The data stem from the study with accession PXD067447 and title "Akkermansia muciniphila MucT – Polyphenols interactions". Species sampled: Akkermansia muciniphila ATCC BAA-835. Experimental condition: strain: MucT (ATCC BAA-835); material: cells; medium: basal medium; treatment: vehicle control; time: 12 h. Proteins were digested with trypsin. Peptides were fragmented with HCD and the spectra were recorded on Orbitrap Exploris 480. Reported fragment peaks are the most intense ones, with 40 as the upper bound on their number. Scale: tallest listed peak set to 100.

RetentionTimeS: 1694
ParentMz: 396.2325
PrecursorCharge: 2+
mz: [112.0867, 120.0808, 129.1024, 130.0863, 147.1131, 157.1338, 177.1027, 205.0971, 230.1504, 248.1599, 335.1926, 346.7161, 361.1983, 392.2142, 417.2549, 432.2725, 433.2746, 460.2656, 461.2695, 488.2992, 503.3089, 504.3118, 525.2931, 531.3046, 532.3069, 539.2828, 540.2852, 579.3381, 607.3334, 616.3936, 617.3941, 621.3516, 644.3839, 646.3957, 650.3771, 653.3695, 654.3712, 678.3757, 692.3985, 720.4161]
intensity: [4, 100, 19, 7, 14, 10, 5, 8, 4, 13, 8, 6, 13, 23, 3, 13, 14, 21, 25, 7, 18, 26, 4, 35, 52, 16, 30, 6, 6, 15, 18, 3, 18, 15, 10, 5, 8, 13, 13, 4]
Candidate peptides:
1) FINRGGK	tentative
2) FLNRGGK	tentative
These differ only by I and L, which have the same mass.
What each peak is, taking the likeliest candidate: immonium R-NH3 (112.0867) | immonium F (120.0808) | y1-H2O (129.1024) | y1-NH3 (130.0863) | y1 (147.1131) | y4 (417.2549) | a4 (503.3089) | b4 (531.3046) | y6 (644.3839)